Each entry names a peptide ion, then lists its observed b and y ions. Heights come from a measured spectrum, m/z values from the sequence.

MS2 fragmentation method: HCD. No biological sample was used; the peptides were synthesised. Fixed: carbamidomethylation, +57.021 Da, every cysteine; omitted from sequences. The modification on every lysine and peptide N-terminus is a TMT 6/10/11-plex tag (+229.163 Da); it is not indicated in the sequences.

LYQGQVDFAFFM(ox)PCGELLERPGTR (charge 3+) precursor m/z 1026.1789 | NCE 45
175.119(50) y1
276.167(5) y2
293.675(4) y5^2
333.188(5) y3
343.254(100) b1
430.241(68) y4
471.280(8) y8^2
506.318(74) b2
564.312(4) y10^2
586.342(62) y5
634.376(73) b3
691.398(41) b4
692.854(9) y12^2
715.385(77) y6
819.456(74) b5
828.469(5) y7
918.525(14) b6
1033.552(86) b7
1180.620(15) b8
1251.657(12) b9
1451.709(6) b23^2

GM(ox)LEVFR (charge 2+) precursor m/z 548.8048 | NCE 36
175.119(100) y1
287.192(12) b1
322.187(10) y2
421.256(55) y3
434.227(9) b2
547.311(14) b3
550.298(13) y4
663.382(21) y5
676.354(35) b4
775.422(21) b5
922.491(5) b6

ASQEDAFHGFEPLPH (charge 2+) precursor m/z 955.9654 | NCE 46
156.077(83) y1
253.130(40) y2
301.207(18) b1
388.239(14) b2
516.298(15) b3
558.270(4) b8^2
586.780(6) b9^2
645.341(11) b4
760.367(100) b5
831.405(54) b6
933.458(2) y8
978.473(30) b7
1115.532(1) b8
1172.553(1) b9

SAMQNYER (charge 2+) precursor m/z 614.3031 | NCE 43
175.119(100) y1
304.162(9) y2
317.202(30) b1
388.239(65) b2
467.225(9) y3
519.280(65) b3
581.268(8) y4
647.338(45) b4
709.326(5) y5
761.381(40) b5
840.367(6) y6
911.404(10) y7
924.445(5) b6

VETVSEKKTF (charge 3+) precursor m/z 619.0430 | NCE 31
166.086(3) y1
329.239(62) b1
458.281(47) b2
491.328(76) y4^2
555.850(16) y5^2
559.329(26) b3
599.366(50) y6^2
616.369(24) b7^2
624.392(21) y3
648.900(20) y7^2
658.397(20) b4
699.424(60) y8^2
745.429(12) b5
763.945(100) y9^2
874.472(16) b6
1197.724(9) y6

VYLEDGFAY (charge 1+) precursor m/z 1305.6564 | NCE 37
182.081(1) y1
253.118(1) y2
329.239(100) b1
492.302(99) b2
605.386(33) b3
734.429(19) b4
849.456(41) b5
906.477(22) b6
1053.545(6) b7
1124.583(2) b8

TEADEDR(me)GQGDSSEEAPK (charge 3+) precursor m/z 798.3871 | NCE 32
237.168(2) y2^2
331.218(5) b1
376.276(7) y1
460.260(8) b2
473.328(47) y2
530.759(11) b7^2
544.366(18) y3
559.270(3) b8^2
623.299(4) b9^2
646.325(30) b4
651.810(2) b10^2
673.408(10) y4
709.323(100) b11^2
752.384(43) y12^2
775.367(14) b5
796.355(3) b13^2
802.451(6) y5
809.897(21) y13^2
860.877(13) b14^2
874.418(39) y14^2
889.483(4) y6
890.394(19) b6
925.398(28) b15^2
931.932(5) y15^2
960.916(22) b16^2
967.450(12) y16^2
976.515(41) y7
1031.972(7) y17^2
1091.542(2) y8
1148.563(3) y9
1333.643(3) y11

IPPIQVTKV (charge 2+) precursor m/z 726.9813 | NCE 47
343.254(95) b1
440.307(8) b2
475.344(50) y2
507.331(45) y7^2
555.858(7) y8^2
576.392(100) y3
675.460(56) y4
803.519(42) y5
916.603(13) y6
1013.656(16) y7
1110.708(18) y8

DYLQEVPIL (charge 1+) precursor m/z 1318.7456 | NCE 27
342.239(2) y3
345.197(2) b1
508.260(3) b2
621.345(8) b3
749.403(9) b4
878.446(41) b5
977.514(100) b6
1074.567(2) b7
1187.651(9) b8

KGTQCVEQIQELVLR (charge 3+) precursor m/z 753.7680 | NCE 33
175.119(39) y1
288.203(11) y2
294.218(5) b1^2
322.728(6) b2^2
373.252(15) b3^2
387.271(10) y3
437.282(25) b4^2
500.355(26) y4
517.297(74) b5^2
566.831(47) b6^2
587.428(5) b1
629.398(15) y5
631.352(91) b7^2
644.450(1) b2
695.382(100) b8^2
745.497(2) b3
751.924(40) b9^2
757.457(44) y6
815.953(27) b10^2
870.541(32) y7
873.556(6) b4
880.474(39) b11^2
937.016(20) b12^2
986.551(6) b13^2
998.599(30) y8
1033.586(4) b5
1043.093(13) b14^2
1127.642(38) y9
1132.655(3) b6
1226.710(12) y10
1261.698(5) b7
1386.741(11) y11
1389.756(3) b8
1514.800(3) y12
1672.869(2) y14

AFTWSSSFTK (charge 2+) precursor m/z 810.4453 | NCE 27
301.207(100) b1
376.276(74) y1
448.276(83) b2
477.323(44) y2
549.323(82) b3
624.392(32) y3
711.424(33) y4
735.403(49) b4
798.456(53) y5
822.435(43) b5
885.488(81) y6
909.467(17) b6
996.499(12) b7
1071.567(44) y7
1143.567(11) b8
1172.615(41) y8
1244.615(9) b9
1319.683(33) y9